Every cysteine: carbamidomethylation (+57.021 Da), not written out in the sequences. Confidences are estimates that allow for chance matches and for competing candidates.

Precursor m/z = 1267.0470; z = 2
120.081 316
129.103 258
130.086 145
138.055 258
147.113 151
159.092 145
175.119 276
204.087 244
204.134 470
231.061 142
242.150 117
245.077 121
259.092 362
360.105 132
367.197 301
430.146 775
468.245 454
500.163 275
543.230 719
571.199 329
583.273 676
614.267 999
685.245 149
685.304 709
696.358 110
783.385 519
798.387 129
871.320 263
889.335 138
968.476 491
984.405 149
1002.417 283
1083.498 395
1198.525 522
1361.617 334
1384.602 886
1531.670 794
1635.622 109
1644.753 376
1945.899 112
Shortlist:
1) DDEGTAGGWLFWDDGQSIDTYGK (firm, 99%)
PTMs: none
Precursor error: +3.0 ppm
Backbone bonds with an ion: 15 of 22
Protein match: Maltase-glucoamylase (MGAM, O43451)
Position in protein: 2637-2659
Order not fixed by the main ion series: G4-W9, G15-Q16
Peaks accounted for:
120.081,immonium F
129.103,y1-H2O
130.086,y1-NH3
147.113,y1
159.092,immonium W
204.134,y2
231.061,b2
245.077,DE internal
360.105,b3
367.197,y3
468.245,y4
500.163,b5-H2O
571.199,b6-H2O
583.273,y5
685.245,b8-H2O
696.358,y6
783.385,y7
871.320,b9-H2O
889.335,b9
968.476,y9
984.405,b10-H2O
1002.417,b10
1083.498,y10
1198.525,y11
1384.602,y12
1531.670,y13
1644.753,y14

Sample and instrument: Sample: Homo sapiens. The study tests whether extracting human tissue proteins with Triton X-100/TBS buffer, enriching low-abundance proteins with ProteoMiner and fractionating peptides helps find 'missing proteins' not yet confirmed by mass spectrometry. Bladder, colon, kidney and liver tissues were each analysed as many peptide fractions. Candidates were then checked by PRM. Conditions of this sample: material: kidney tissue; method: LC-MS/MS, Q Exactive HF. Fragmentation method: HCD.